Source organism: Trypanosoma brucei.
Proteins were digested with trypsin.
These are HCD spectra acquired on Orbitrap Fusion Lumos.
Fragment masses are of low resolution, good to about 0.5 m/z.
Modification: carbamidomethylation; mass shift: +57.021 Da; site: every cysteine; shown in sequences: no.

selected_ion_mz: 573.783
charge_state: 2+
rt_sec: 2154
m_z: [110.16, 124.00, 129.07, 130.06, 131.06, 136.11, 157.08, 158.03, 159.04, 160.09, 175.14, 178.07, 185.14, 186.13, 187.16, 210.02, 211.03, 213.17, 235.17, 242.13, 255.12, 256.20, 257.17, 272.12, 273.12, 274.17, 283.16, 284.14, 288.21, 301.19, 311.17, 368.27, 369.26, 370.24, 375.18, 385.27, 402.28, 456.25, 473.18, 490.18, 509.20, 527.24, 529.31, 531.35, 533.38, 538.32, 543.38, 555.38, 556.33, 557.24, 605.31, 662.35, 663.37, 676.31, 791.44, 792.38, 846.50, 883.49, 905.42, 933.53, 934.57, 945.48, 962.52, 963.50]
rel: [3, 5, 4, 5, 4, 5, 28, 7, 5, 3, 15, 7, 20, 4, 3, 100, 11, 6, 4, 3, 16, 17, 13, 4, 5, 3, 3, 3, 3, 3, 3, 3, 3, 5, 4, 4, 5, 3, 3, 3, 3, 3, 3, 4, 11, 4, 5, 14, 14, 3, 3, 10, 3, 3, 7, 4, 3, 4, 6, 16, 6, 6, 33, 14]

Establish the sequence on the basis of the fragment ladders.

The precursor has m/z 573.783 and charge 2+, which gives a neutral mass of 1145.551 Da.

Series: y; read from: C-terminus; start: water plus a proton (19.018):
y1 175.14: +156.12 = R
y2 288.21: +113.07 = L/I
y3 402.28: +114.07 = N
y4 533.38: +131.10 = M
y5 662.35: +128.97 = E
y6 791.44: +129.09 = E
y7 905.42: +113.98 = N
y8 962.52: +57.10 = G
Intact peptide (MH+) less the final y ion: 184.04 = maybe A + L/I, or P + S; order not shown

Beginning at a proton (1.007), read the b ions from the N-terminus:
b2 185.14: +184.13 = maybe A + L/I, or P + S; order not shown
b3 242.13: +56.99 = G

The steps fix [gap 184.13]GNEEMNLR, where a mass stands for residues that they leave open. L stands for leucine or isoleucine, which have the same mass.

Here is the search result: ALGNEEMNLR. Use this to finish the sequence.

Gap 184.13 -> AL (184.121)
Whole peptide: calculated 1145.550 Da, measured 1145.551.

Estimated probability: 0.99
Fragment matches:
a2 or y1-H2O 157.08
y1 175.14
b2 185.14
b3 242.13
y2 288.21
y3-NH3 385.27
y3 402.28
y4 533.38
y9^2 538.32
y5 662.35
y5 iso1 663.37
y6 791.44
y6 iso1 792.38
y7 905.42
y8-NH3 945.48
y8 962.52
y8 iso1 963.50